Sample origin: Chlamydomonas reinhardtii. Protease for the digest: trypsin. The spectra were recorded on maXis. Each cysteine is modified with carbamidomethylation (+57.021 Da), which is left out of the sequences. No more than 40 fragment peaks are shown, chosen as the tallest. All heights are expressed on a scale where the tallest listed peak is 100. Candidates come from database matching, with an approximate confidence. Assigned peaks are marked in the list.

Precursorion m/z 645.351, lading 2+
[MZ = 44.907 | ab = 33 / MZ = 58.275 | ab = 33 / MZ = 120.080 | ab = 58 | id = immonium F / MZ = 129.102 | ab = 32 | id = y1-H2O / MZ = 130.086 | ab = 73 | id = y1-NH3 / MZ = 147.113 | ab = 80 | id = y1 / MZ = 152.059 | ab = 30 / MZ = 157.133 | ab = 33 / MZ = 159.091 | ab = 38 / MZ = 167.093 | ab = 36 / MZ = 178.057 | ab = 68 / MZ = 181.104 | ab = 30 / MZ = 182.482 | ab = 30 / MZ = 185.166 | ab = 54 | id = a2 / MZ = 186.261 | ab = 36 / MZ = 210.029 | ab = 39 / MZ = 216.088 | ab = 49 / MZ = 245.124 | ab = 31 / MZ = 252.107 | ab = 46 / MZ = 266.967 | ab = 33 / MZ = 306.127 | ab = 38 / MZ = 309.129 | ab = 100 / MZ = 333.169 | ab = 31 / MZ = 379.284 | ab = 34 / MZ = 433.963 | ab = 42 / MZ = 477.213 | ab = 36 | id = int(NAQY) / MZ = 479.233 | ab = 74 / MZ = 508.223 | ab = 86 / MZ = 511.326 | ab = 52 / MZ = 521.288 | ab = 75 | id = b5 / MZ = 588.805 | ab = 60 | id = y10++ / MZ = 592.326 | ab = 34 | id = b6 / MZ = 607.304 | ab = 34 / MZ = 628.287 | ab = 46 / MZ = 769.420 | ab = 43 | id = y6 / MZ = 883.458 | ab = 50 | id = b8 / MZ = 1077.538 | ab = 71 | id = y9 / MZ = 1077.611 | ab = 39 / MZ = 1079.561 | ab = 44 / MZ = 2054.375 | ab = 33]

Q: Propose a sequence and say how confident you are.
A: IVGHNAQYFLK (prob. 99%)

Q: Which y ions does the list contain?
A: y1, y6, y9 and y10.

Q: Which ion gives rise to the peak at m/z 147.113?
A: m/z 147.113 corresponds to y1, i.e. the last residue (K), charge 1+.

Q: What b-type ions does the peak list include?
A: b5, b6 and b8.